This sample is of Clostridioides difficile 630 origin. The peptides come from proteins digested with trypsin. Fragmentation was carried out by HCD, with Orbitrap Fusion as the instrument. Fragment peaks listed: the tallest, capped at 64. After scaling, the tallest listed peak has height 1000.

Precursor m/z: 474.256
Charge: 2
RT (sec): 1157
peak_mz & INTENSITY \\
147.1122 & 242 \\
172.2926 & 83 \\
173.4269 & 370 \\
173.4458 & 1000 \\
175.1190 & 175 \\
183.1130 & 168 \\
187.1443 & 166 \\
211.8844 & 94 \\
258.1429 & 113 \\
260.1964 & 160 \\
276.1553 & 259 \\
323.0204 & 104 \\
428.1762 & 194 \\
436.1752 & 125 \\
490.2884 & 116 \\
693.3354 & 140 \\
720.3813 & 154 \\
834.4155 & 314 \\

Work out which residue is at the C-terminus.
Lysine, written K.

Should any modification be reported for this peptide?
No.

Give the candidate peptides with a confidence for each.
1. INETTIEK	near certain, 99%

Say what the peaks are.
147.1122 → y1
258.1429 → y2-H2O
276.1553 → y2
490.2884 → y4
720.3813 → y6
834.4155 → y7

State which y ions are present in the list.
y1, y2, y4, y6 and y7.